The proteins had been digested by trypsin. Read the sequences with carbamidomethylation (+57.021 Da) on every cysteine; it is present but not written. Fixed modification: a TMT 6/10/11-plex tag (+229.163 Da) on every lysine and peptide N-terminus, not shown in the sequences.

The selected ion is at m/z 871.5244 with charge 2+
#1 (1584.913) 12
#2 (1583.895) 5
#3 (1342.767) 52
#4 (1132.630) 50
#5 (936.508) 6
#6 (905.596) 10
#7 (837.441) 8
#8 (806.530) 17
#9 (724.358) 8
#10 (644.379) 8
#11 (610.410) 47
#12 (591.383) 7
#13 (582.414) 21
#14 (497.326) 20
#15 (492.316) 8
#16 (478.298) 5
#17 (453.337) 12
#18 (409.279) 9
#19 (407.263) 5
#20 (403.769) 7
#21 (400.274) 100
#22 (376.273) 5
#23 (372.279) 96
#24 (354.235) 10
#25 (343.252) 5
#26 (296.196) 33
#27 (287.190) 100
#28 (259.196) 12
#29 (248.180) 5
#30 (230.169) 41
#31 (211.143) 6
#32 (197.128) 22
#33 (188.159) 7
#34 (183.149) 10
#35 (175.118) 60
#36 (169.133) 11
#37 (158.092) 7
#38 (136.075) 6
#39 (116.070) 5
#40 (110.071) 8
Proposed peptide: GLPIPVVITVYADR [99%]
PTMs: only the fixed ones | Calculated monoisotopic mass: 1741.0341 Da | Backbone bonds with an ion: 8 of 13 | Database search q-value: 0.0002 | Order taken from the database: P5-V6, T9-D13
Marked peaks:
#1 (1584.913) 12 = unknown
#2 (1583.895) 5 = unknown
#3 (1342.767) 52 = y12
#4 (1132.630) 50 = y10
#5 (936.508) 6 = y8
#6 (905.596) 10 = b7
#7 (837.441) 8 = y7
#8 (806.530) 17 = b6
#9 (724.358) 8 = y6
#10 (644.379) 8 = unknown
#11 (610.410) 47 = b4
#12 (591.383) 7 = unknown
#13 (582.414) 21 = a4
#14 (497.326) 20 = b3
#15 (492.316) 8 = unknown
#16 (478.298) 5 = unknown
#17 (453.337) 12 = unknown
#18 (409.279) 9 = internal IPVV
#19 (407.263) 5 = internal PIPV
#20 (403.769) 7 = unknown
#21 (400.274) 100 = b2
#22 (376.273) 5 = unknown
#23 (372.279) 96 = a2
#24 (354.235) 10 = unknown
#25 (343.252) 5 = unknown
#26 (296.196) 33 = internal PVV
#27 (287.190) 100 = b1
#28 (259.196) 12 = a1
#29 (248.180) 5 = unknown
#30 (230.169) 41 = tag ion
#31 (211.143) 6 = internal LP
#32 (197.128) 22 = internal PV
#33 (188.159) 7 = unknown
#34 (183.149) 10 = internal LP-CO
#35 (175.118) 60 = y1
#36 (169.133) 11 = internal PV-CO
#37 (158.092) 7 = y1-NH3
#38 (136.075) 6 = Imm-Y
#39 (116.070) 5 = unknown
#40 (110.071) 8 = unknown